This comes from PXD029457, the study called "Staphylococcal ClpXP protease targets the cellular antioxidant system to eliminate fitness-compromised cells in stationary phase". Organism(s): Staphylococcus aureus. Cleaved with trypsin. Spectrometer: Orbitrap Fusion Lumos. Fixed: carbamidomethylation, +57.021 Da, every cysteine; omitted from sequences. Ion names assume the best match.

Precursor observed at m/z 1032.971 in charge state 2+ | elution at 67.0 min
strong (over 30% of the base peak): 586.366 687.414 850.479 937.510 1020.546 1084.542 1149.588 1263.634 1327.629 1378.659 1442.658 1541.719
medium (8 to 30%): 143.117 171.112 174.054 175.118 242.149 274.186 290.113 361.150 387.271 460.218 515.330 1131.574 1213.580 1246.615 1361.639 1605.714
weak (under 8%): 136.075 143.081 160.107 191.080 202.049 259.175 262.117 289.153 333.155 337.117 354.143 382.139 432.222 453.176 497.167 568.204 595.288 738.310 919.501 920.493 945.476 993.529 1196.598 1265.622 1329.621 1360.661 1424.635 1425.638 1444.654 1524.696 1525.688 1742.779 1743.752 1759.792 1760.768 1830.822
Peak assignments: 175.118 y1 +R; 274.186 y2 +V; 387.271 y3 +L; 515.330 y4 +Q; 586.366 y5 +A; 687.414 y6 +T; 850.479 y7 +Y; 937.510 y8 +S; 1084.542 y9 +M(ox); 1213.580 y10 +E; 1327.629 y11 +N; 1442.658 y12 +D; 1605.714 y13 +Y; 171.112 b2 +VA; 242.149 b3 +A; 460.218 b4 +W(diox); 738.310 b6 +YD; 919.501 y8-H2O; 920.493 y8-NH3; 1020.546 y9-CH4SO; 1149.588 y10-CH4SO; 1263.634 y11-CH4SO; 1378.659 y12-CH4SO; 1424.635 y12-H2O; 1425.638 y12-NH3; 1541.719 y13-CH4SO; 1759.792 y14-CH4SO; 1830.822 y15-CH4SO; 143.117 a2; 432.222 a4; 143.081 int AA; 262.117 int AW(diox)-CO; 290.113 int AW(diox); 354.143 int W(diox)Y-CO; 361.150 int AAW(diox); 382.139 int W(diox)Y; 453.176 int AW(diox)Y; 497.167 int W(diox)YD; 568.204 int AW(diox)YD; 136.075 imm. Y
ID: VAAW(diox)YDNEM(ox)SYTAQLVR (fairly high)
Molecular formula: C90H133N23O31S
Calculated monoisotopic mass: 2063.9259 Da
Cleavages seen: 15 of 16
Observed mass: 2063.927 Da